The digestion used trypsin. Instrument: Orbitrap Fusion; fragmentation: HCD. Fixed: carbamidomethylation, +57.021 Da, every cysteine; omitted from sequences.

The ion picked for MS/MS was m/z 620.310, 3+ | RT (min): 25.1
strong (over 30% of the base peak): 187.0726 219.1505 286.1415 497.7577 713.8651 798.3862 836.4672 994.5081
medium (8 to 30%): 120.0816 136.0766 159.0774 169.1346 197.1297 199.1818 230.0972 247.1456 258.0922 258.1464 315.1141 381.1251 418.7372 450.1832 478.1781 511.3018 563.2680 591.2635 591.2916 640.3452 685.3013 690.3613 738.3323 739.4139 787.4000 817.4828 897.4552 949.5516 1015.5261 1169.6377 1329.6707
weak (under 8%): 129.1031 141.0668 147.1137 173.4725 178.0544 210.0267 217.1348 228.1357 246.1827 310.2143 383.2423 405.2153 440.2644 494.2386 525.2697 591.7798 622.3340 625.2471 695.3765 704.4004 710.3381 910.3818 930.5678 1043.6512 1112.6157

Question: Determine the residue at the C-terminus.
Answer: It is lysine (K).

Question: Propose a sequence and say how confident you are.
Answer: GEVFPCGYLPVEAGHVK
Confidence in the match: secure
Lower-ranked matches: nothing close

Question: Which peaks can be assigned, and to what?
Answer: [(836.4672, "y8+"), (187.0726, "b2+"), (286.1415, "b3+"), (219.1505, "internal-VF-CO"), (713.8651, "y13++"), (478.1781, "internal-PCGY"), (120.0816, "immonium F"), (640.3452, "y6+"), (1169.6377, "y11+"), (591.2635, "internal-PCGYL"), (258.0922, "internal-PC"), (949.5516, "y9+"), (159.0774, "a2+"), (418.7372, "y8++"), (511.3018, "y5+"), (315.1141, "internal-PCG"), (381.1251, "internal-CGY"), (739.4139, "y7+"), (230.0972, "internal-PC-CO"), (787.4000, "y14++"), (591.2916, "internal-PVEAGH"), (1329.6707, "y12+"), (247.1456, "internal-VF"), (136.0766, "immonium Y"), (258.1464, "a3+"), (440.2644, "y4+"), (147.1137, "y1+"), (525.2697, "y14+++"), (383.2423, "y3+"), (1112.6157, "y10+"), (910.3818, "b8+"), (622.3340, "y6-H2O+"), (129.1031, "y1-H2O+"), (246.1827, "y2+")]
Looks chimeric with: VPIILSGSAVGVK [z=2] - b2+ 197.1297, b3+ 310.2143, y8+ 704.4004, y9+ 817.4828, y10+ 930.5678, y11+ 1043.6512